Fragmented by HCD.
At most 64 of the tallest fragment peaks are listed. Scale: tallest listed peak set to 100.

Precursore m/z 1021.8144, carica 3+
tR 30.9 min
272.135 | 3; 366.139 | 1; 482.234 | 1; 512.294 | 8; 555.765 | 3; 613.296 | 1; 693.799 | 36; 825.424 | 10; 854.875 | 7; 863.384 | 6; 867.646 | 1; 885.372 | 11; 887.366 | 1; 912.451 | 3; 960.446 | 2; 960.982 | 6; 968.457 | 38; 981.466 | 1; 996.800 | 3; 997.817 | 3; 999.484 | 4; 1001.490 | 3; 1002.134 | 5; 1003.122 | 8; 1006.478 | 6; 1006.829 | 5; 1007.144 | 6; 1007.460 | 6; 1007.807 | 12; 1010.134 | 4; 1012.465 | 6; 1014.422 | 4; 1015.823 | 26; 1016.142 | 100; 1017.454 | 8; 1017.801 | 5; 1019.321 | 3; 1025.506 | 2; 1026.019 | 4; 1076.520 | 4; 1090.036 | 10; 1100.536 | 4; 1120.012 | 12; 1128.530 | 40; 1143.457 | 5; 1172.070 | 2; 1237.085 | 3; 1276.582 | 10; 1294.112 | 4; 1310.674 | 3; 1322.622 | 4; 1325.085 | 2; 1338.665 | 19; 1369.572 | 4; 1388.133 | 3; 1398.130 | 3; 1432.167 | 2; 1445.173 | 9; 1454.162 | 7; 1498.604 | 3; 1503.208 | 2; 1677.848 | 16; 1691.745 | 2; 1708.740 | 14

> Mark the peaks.
272.14 y2-NH3
512.29 b4
555.77 b10-H2O++
613.30 b11++
693.80 y11++
825.42 b7
854.88 y14-NH3++
863.38 y14++
885.37 y7
912.45 b8
968.46 y16++
981.47 b9-H2O
999.48 b9
1014.42 y8
1015.82 precursor-H2O+++
1016.14 precursor-NH3+++
1025.51 b18++
1090.04 b19++
1100.54 a10
1120.01 y19++
1128.53 b10
1143.46 y9
1237.09 b21++
1276.58 y22++
1294.11 b22++
1310.67 a12
1322.62 b23++
1325.09 y23-NH3++
1338.67 b12
1369.57 y11-NH3
1388.13 b24++
1445.17 b25++
1454.16 y25++
1498.60 y12-NH3
1677.85 b15
1708.74 y14-NH3

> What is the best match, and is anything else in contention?
1. RLQNPSESSEPIPLESREEYMNGMNR, almost certain, 99%

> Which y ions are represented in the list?
y7, y8, y9, y11, y14, y16, y19, y22 and y25.

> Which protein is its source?
Alpha-S1-casein (CSN1S1, P47710), residues 26 to 51.

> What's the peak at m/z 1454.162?
The peak at m/z 1454.162 is y25++: the last 25 residues (LQNPSESSEPIPLESREEYMNGMNR), charge 2+.

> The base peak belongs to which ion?
It is precursor-NH3+++ at m/z 1016.142: the whole peptide after loss of ammonia.